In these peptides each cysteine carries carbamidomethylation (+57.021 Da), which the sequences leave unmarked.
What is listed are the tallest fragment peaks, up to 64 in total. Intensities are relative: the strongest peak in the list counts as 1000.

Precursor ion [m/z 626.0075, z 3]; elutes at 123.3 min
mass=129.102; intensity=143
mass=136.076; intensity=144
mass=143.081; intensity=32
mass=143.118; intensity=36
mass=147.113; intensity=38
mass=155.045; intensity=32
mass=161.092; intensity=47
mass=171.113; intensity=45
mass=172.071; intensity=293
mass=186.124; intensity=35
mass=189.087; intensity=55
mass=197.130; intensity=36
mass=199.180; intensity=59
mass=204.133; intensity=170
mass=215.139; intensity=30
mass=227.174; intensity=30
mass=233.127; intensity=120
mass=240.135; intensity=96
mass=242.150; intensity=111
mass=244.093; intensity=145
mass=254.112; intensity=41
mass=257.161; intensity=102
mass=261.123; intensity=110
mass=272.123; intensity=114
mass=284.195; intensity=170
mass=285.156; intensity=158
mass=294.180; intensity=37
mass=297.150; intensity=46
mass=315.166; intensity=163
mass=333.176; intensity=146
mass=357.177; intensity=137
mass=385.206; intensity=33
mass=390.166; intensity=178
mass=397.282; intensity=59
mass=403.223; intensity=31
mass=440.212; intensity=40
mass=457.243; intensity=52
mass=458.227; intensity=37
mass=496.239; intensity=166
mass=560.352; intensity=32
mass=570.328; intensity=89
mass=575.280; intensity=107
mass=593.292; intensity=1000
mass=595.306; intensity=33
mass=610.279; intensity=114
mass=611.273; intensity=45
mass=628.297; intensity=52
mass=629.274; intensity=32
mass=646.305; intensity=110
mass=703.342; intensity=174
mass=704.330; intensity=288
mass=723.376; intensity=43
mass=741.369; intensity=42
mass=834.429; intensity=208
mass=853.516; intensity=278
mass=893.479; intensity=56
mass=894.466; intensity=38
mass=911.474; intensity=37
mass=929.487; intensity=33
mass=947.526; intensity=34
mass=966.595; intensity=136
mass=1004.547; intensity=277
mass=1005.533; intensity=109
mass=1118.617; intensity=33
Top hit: STTINEIIGLLQPYEGK
ID confidence: 99%
PTMs: none | Molecular formula: C84H138N20O28 | Theoretical neutral mass: 1874.9989 Da | Mass error: +0.9 ppm | Intensity explained: 73% | Bonds covered: 11 of 16 | From protein: ABC transporter ATP-binding protein (IGS65_005805, A0AAX1K0Q1) | Order not shown by the fragments: S1-T2, T3-I4, N5-E6, L11-Q12
Peak assignments:
  129.10 y1-H2O
  136.08 Imm-Y
  143.12 internal IG-CO
  147.11 y1
  161.09 a2
  171.11 internal IG
  186.12 y2-H2O
  189.09 b2
  197.13 internal TI-H2O
  199.18 internal II-CO
  204.13 y2
  215.14 internal TI
  227.17 internal II
  233.13 internal PY-CO
  242.15 internal LQ
  244.09 internal NE
  261.12 internal PY
  272.12 b3-H2O
  284.20 internal IIG
  297.15 y5++
  315.17 y3-H2O
  333.18 y3
  357.18 internal INE
  385.21 b4-H2O
  390.17 internal PYE
  397.28 internal IIGL
  403.22 b4
  458.23 internal TINE
  496.24 y4
  575.28 y5-H2O
  593.29 y5
  628.30 b6-H2O
  629.27 b6-NH3
  646.31 b6
  703.34 y6-H2O
  704.33 y6-NH3
  741.37 b7-H2O
  834.43 y7
  911.47 b9-H2O
  929.49 b9
  947.53 y8
  1004.55 y9

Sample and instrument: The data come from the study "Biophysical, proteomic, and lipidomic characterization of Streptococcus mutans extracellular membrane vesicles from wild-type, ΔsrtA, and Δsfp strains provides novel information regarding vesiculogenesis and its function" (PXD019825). The origin of the sample is Streptococcus mutans serotype C. Experimental condition: material: cytoplasmic membrane; medium: Terleckyj defined medium; genotype: srtA deletion. Enzymatic digestion was performed using trypsin. Acquired on Q Exactive HF.